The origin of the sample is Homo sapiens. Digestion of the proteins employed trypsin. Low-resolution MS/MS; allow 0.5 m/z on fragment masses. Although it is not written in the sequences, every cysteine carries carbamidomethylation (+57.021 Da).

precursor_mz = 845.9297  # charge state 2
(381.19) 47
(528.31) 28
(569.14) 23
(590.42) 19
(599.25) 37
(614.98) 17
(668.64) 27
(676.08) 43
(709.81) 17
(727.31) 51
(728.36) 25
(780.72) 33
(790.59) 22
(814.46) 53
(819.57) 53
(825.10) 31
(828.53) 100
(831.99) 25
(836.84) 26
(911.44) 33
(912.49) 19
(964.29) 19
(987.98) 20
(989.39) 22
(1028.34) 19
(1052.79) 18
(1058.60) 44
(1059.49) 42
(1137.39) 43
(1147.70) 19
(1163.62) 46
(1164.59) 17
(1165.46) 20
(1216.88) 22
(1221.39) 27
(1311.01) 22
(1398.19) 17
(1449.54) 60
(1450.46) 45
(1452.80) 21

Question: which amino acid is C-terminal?
Residue: lysine (K).

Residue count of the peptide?
14 residues.

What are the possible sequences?
LQDLYM[Oxidation]ALQAFSFK
Confidence in the match: 99%
Lower-ranked matches: n/a

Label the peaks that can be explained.
y3 = 381.19, y4 = 528.31, y5 = 599.25, y6 = 727.31, y6 isotope = 728.36, p-H2O++ = 836.84, y8 = 911.44, y8 isotope = 912.49, b8 = 964.29, y9 = 1058.60, b10 = 1163.62, b10 isotope = 1164.59, y10 = 1221.39, y12 = 1449.54, y12 isotope = 1450.46

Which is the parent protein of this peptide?
ATP-dependent RNA helicase DHX29 (DHX29, Q7Z478), residues 124 to 137.

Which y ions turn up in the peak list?
y3, y4, y5, y6, y8, y9, y10 and y12.